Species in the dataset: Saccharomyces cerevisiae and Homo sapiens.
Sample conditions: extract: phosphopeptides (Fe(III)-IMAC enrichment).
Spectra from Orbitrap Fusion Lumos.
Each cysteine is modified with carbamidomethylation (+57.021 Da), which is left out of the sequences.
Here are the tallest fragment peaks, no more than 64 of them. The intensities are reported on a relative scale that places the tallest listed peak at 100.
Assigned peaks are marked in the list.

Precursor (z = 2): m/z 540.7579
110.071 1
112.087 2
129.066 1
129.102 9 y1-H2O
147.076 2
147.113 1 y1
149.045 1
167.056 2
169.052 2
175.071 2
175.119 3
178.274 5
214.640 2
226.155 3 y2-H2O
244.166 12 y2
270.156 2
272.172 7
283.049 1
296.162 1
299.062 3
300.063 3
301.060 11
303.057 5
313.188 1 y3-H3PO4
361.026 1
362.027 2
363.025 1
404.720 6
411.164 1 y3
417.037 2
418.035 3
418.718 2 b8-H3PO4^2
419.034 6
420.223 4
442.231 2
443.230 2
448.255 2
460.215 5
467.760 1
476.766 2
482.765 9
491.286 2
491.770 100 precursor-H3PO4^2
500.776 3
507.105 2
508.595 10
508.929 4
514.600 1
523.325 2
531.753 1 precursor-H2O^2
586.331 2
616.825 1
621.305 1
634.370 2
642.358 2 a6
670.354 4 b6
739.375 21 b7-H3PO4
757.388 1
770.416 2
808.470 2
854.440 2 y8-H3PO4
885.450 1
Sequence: KEIANNS[Phospho]PK
Confidence in the match: 99%
Formula: C42H74N13O18P | Precursor mass error: +0.0 ppm | Intensity explained: 53% | Cleavages seen: 3 of 8